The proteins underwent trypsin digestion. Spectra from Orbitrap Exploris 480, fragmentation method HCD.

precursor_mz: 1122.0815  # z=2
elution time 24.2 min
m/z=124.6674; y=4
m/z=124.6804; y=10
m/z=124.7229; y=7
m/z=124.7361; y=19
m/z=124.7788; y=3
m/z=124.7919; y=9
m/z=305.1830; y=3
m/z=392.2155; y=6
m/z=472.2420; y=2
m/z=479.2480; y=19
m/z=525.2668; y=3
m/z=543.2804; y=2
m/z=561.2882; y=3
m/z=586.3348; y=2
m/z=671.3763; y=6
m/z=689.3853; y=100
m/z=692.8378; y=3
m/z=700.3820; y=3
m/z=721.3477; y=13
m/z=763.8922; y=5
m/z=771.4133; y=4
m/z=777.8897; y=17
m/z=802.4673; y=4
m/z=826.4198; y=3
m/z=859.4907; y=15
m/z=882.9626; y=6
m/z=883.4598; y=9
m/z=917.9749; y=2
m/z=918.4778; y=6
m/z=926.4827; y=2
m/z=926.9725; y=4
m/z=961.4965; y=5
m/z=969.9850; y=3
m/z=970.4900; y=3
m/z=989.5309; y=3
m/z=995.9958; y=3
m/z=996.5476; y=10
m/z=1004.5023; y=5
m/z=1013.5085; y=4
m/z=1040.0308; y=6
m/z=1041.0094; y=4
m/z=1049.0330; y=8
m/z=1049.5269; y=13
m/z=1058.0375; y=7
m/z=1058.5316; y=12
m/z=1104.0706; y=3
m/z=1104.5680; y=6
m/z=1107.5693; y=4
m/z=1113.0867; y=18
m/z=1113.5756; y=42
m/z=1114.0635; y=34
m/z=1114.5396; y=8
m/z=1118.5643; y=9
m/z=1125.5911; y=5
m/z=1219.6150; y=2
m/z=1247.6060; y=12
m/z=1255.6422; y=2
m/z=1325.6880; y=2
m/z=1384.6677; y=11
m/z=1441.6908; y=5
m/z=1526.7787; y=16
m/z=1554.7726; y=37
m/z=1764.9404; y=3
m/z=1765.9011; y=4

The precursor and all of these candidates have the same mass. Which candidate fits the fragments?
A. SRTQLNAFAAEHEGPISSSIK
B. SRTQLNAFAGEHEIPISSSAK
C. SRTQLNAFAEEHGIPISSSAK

Which one? C, SRTQLNAFAEEHGIPISSSAK. b and y ions that find a matching peak: 7 for A, 21 for B and 28 for C.

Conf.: high, 99%
Ions assigned: 689.3853 y7 | 1113.5756 parent-NH3^2 | 1554.7726 b14 | 479.2480 y5 | 1113.0867 parent-H2O^2 | 777.8897 b14^2 | 1526.7787 a14 | 859.4907 y9 | 1049.5269 b20^2 iso1 | 721.3477 b13^2 | 1247.6060 b11 | 1384.6677 b12 | 996.5476 y10 | 883.4598 b16^2 iso1 | 1118.5643 b10 | 1049.0330 b20^2 | 918.4778 b8 | 882.9626 b16^2 | 392.2155 y4 | 1040.0308 b20-H2O^2 | 671.3763 y7-H2O | 1441.6908 b13 | 1004.5023 b19-H2O^2 | 1125.5911 y11 | 802.4673 y8 | 771.4133 b7 | 1013.5085 b19^2 | 970.4900 b18^2 iso1 | 305.1830 y3 | 989.5309 b9 | 692.8378 b12^2 | 700.3820 b6 | 826.4198 b15^2 | 969.9850 b18^2 | 1325.6880 y13 | 1219.6150 a11 | 543.2804 internal-PISSSA | 586.3348 b5 | 926.4827 b17^2 | 472.2420 internal-PISSS